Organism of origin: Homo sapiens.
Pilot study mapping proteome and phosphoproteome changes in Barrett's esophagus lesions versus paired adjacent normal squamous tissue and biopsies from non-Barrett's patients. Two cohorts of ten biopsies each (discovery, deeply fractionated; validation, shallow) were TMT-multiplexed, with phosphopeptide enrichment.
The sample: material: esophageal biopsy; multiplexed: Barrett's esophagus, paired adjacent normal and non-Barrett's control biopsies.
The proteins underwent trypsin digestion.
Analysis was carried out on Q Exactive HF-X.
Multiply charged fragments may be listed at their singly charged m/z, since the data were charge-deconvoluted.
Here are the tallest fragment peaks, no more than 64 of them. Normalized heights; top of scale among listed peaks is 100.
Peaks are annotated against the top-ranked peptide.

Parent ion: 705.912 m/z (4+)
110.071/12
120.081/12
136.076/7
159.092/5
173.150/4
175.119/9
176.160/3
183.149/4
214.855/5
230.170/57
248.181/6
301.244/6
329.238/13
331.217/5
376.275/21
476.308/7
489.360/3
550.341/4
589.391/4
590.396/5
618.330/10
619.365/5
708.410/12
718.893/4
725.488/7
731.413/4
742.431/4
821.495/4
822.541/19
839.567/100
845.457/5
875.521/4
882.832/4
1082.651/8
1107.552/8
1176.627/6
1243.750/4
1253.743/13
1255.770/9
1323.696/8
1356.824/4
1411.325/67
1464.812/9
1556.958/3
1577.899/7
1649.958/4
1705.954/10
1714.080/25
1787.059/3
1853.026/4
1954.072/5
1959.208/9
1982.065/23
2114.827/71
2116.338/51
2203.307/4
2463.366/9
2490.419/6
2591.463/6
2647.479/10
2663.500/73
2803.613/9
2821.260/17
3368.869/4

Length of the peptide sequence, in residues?
A total of 18 residues.

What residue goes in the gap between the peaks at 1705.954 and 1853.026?
With a residue mass of 147.068, phenylalanine (F) matches the gap of 147.072.

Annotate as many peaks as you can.
y1 (376.275); y5 (839.567); y8 (1243.750); y9 (1356.824); y10 (1714.080); y14 (2203.307); y17 (2490.419); b1 (331.217); b4 (618.330); b5 (731.413); b6 (845.457); b8 (1107.552); b9 (1464.812); b10 (1577.899); b11 (1705.954); b12 (1853.026); b13 (1982.065); y4-NH3 (725.488); y5-NH3 (822.541); a13 (1954.072); immonium F (120.081); tag ion (230.170)

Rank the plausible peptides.
1. [+229.1629]-TASEINFDK[+229.1629]LQFEPPLRK[+229.1629] (prob. 95%)

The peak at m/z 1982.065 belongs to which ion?
The peak at m/z 1982.065 belongs to b13, i.e. the first 13 residues (TASEINFDKLQFE), charge 1+.

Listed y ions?
y1, y5, y8, y9, y10, y14 and y17.

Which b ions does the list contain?
b1, b4, b5, b6, b8, b9, b10, b11, b12 and b13.

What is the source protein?
Mitogen-activated protein kinase kinase kinase kinase 5 (MAP4K5, Q9Y4K4), residues 333 to 350.